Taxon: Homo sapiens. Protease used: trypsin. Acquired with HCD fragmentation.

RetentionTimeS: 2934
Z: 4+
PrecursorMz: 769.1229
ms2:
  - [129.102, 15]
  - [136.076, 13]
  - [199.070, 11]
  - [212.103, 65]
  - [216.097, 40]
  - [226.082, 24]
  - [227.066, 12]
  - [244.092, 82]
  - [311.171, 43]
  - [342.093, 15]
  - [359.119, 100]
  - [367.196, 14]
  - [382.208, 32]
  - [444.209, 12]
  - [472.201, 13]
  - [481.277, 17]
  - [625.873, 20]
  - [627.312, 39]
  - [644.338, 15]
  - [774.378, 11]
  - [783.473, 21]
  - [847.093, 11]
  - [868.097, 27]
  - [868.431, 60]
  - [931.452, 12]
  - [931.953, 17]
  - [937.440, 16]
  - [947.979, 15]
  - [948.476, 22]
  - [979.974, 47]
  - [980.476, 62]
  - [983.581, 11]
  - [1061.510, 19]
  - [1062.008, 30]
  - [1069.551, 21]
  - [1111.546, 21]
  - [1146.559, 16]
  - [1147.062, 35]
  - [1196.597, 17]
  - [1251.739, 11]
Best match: NEDIPNVAVYPHNGM[Oxidation]IDLKYFPYYGK, 0.90
Modifications: oxidation on M15; Formula: C143H205N33O41S; Calculated mass: 3072.4691 Da; Precursor error: -2.2 ppm; Share of listed intensity explained: 87%; Backbone bonds with an ion: 11 of 25; Protein match: Sodium/potassium-transporting ATPase subunit beta-3 (ATP1B3, P54709); Taxon: Homo sapiens; Neutral mass: 3072.462 Da
Matched peaks: [(129.102, "y1-H2O"), (136.076, "Y immonium"), (212.103, "internal PN"), (216.097, "a2"), (226.082, "b2-H2O"), (227.066, "b2-NH3"), (244.092, "b2"), (311.171, "internal PNV"), (342.093, "b3-NH3"), (359.119, "b3"), (367.196, "y3"), (382.208, "internal PNVA"), (444.209, "a4"), (472.201, "b4"), (481.277, "internal PNVAV"), (627.312, "y5"), (644.338, "internal PNVAVY"), (774.378, "y6"), (868.097, "y22+++"), (868.431, "y22+++ M+1"), (931.452, "y15++"), (931.953, "y15++ M+1"), (937.440, "y7"), (947.979, "y16-CH4SO++"), (948.476, "y16-CH4SO++ M+1"), (979.974, "y16++"), (980.476, "y16++ M+1"), (1061.510, "y17++"), (1062.008, "y17++ M+1"), (1146.559, "y19++"), (1147.062, "y19++ M+1")]